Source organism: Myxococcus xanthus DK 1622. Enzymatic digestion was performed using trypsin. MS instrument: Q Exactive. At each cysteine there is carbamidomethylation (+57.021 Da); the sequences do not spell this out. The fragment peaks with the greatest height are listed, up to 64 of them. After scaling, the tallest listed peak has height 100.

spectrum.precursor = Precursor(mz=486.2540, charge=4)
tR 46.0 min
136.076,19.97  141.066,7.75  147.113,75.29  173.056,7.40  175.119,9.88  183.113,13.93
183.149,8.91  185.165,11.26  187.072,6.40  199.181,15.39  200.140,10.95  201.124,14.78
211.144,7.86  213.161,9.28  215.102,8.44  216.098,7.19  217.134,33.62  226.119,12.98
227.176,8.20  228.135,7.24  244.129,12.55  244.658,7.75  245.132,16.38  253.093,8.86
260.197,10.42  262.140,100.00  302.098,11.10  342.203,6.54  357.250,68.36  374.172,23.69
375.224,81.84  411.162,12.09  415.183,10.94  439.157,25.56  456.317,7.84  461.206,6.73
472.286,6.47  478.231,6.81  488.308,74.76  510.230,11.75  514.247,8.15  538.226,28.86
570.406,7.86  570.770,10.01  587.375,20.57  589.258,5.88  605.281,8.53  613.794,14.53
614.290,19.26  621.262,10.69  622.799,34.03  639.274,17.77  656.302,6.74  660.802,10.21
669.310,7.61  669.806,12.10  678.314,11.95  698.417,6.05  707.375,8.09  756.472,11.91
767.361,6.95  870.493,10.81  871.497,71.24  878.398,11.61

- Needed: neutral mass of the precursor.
  Take the m/z, subtract 1.00728, multiply what remains by 4, and you get 1940.987 Da.

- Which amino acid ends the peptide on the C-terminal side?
  K = lysine.

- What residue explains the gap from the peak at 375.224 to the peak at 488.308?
  A difference of 113.084 is observed; it matches leucine or isoleucine (L/I), residue mass 113.084.

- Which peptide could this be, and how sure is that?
  1. ADDHVTKPFESQVLLDK, probability 0.99

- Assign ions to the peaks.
  147.113  y1
262.140  y2
375.224  y3
488.308  y4
244.658  y4²⁺
587.375  y5
187.072  b2
302.098  b3
439.157  b4
538.226  b5
639.274  b6
570.770  b10²⁺
614.290  b11²⁺
678.314  b12²⁺
244.129  y2-H2O
621.262  b6-H2O
605.281  b11-H2O²⁺
669.310  b12-H2O²⁺
669.806  b12-NH3²⁺
411.162  a4
510.230  a5
183.113  internal VT-H2O
185.165  internal VL-CO
199.181  internal LL-CO
200.140  internal QV-CO
201.124  internal VT
213.161  internal VL
216.098  internal SQ
227.176  internal LL
228.135  internal QV
253.093  internal DH
342.203  internal LLD
374.172  internal PFE
461.206  internal PFES
589.258  internal PFESQ

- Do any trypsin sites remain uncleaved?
  Zero.